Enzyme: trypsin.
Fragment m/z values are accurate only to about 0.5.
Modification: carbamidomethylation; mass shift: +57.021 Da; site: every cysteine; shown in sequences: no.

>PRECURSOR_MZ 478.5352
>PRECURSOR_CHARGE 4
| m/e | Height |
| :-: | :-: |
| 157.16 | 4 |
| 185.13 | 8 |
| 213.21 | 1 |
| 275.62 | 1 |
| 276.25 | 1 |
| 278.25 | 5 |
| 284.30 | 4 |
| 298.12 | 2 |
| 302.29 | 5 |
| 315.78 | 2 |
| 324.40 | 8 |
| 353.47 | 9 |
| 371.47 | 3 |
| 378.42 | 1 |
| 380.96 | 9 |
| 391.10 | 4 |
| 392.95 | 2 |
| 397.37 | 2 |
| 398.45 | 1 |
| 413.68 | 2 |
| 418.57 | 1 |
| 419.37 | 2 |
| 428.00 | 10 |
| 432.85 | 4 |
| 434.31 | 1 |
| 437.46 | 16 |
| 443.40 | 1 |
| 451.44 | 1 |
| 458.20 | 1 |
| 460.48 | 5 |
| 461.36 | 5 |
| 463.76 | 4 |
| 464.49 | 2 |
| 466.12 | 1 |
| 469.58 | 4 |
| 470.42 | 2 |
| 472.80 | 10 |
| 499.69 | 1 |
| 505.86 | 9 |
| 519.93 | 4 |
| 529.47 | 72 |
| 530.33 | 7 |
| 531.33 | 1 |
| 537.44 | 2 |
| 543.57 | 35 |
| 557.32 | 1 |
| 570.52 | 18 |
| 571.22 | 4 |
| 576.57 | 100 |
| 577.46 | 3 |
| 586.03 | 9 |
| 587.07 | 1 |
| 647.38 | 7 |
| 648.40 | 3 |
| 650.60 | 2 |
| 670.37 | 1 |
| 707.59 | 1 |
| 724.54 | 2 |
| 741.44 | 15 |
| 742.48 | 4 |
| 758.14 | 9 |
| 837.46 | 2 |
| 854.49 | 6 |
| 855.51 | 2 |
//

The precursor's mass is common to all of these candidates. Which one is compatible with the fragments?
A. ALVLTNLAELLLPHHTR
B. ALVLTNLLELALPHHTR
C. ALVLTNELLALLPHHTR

ALVLTNELLALLPHHTR, choice C.

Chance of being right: 99%
Fragment assignments: [(647.38, "y5"), (324.40, "y5++"), (380.96, "y6++"), (437.46, "y7++"), (472.80, "y8++"), (529.47, "y9++"), (353.47, "y9+++"), (586.03, "y10++"), (758.14, "y13++"), (505.86, "y13+++"), (543.57, "y14+++"), (185.13, "b2"), (284.30, "b3"), (397.37, "b4"), (741.44, "b7"), (854.49, "b8"), (428.00, "b8++"), (519.93, "b10++"), (570.52, "y15-H2O+++"), (576.57, "b11++ or y15+++"), (648.40, "y5 M+1")]